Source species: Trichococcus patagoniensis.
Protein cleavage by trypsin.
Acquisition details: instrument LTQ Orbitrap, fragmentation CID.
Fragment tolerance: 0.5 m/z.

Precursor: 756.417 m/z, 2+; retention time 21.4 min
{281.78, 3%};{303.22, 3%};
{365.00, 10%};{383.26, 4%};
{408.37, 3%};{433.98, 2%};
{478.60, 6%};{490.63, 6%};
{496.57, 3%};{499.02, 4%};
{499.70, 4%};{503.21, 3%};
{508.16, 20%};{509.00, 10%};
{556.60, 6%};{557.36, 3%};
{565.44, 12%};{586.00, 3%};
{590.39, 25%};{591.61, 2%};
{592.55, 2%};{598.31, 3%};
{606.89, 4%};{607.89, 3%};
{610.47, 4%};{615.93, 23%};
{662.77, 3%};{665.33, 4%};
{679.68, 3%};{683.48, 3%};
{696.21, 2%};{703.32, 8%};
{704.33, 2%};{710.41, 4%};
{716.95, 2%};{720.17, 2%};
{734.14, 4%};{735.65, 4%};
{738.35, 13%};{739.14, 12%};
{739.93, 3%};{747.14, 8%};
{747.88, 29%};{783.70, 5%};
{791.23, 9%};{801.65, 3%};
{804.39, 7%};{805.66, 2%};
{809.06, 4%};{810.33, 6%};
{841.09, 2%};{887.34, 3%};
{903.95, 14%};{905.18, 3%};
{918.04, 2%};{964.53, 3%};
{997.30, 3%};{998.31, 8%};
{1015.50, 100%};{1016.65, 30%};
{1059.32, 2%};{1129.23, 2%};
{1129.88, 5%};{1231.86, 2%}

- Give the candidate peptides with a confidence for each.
  [Gln->pyro-Glu]-QAVTNPNTISSIKR
Est. probability: 0.99

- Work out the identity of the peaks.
  y2 (303.22), b4-H2O (365.00), b4 (383.26), y4 (503.21), y9 2+ (508.16), y10 2+ (565.44), y5 (590.39), y11 2+ (615.93), y6 (703.32), y6 iso1 (704.33), parent-H2O 2+ (747.14), b8-H2O (791.23), y7 (804.39), y9 (1015.50), y9 iso1 (1016.65)